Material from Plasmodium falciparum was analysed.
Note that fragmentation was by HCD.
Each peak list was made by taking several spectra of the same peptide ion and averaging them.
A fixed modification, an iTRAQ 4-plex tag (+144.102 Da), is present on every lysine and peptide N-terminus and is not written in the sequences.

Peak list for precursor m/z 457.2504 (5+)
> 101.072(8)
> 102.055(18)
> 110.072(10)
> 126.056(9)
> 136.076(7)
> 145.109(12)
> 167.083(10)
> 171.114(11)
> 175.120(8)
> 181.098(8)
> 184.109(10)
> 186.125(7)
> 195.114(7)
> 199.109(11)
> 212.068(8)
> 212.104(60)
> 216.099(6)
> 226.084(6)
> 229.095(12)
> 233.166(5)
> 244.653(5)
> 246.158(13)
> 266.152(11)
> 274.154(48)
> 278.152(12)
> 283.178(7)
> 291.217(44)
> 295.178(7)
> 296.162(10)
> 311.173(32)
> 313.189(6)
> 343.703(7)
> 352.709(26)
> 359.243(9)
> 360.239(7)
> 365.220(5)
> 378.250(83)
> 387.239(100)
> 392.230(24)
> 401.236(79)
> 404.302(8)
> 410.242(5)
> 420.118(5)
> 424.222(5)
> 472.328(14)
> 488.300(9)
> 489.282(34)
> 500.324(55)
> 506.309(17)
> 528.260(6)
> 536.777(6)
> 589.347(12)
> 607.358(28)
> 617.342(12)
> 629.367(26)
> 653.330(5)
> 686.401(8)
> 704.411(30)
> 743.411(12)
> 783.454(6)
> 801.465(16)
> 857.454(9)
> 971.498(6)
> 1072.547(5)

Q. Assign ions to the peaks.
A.
ion	m/z
y(1) +K	291.217
y(2) +S	378.250
y(3) +Q	506.309
y(4) +T	607.358
y(5) +P	704.411
y(5)++	352.709
y(6) +P	801.465
y(6)++	401.236
b(1) +E	274.154
b(2) +L	387.239
b(3) +I	500.324
b(4) +E	629.367
b(5) +N	743.411
b(6) +N	857.454
b(7) +N	971.498
b(8) +T	1072.547
y(2)-H2O	360.239
y(3)-H2O	488.300
y(3)-NH3	489.282
y(3)-H2O++	244.653
y(4)-H2O	589.347
y(4)-H2O++	295.178
y(5)-H2O	686.401
y(5)-H2O++	343.703
y(6)-H2O	783.454
y(6)-H2O++	392.230
a(1)	246.158
a(2)	359.243
a(3)	472.328
int. TP-CO	171.114
int. TP-H2O	181.098
int. PN-CO	184.109
int. PP	195.114
int. TP	199.109
int. PN	212.104
int. NT	216.099
int. NN	229.095
int. PPT-H2O	278.152
int. PPT	296.162
int. PNV	311.173
int. NVV	313.189
int. PNVV	410.242
int. PPTQ	424.222
immonium Q	101.072
immonium E	102.055
cleaved tag	145.109

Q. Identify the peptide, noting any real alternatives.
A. ELIENNNTPNVVPPTQSK, probability 0.99